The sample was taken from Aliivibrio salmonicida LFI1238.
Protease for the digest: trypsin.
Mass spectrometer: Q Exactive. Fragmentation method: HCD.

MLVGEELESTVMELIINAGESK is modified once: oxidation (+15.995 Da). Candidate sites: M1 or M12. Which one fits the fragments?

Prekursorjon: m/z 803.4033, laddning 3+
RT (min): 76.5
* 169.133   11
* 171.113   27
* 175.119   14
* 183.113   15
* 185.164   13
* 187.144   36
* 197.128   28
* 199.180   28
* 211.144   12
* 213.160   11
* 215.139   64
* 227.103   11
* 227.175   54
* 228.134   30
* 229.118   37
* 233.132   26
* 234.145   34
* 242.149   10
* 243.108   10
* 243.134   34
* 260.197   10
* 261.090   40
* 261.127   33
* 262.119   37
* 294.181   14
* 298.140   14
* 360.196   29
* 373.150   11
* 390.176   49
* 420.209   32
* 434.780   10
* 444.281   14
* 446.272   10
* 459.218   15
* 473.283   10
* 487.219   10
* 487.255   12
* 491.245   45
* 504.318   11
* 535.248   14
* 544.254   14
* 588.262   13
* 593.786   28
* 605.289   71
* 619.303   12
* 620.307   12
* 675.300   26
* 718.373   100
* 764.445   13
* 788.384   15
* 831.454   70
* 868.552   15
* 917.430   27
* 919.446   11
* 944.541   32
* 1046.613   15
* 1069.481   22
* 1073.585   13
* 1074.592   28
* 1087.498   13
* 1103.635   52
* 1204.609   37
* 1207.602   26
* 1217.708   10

b2 at 261.127, b3 at 360.196 and b8 at 917.430: consistent with M1, not with M12. The site is M1: M[+15.9949]LVGEELESTVMELIINAGESK.

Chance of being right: 99%
Fragment assignments: y7 (718.37), y6 (605.29), y8 (831.45), y5 (491.25), y2 (234.15), b2 (261.13), y4 (420.21), y9 (944.54), b3 (360.20), b2-CH4SO (197.13), b8 (917.43), b6 (675.30), a2 (233.13), b7 (788.38), y10 (1073.59), b10-H2O (1087.50), y6-NH3 (588.26), internal MELI (487.26), internal NAG (243.11)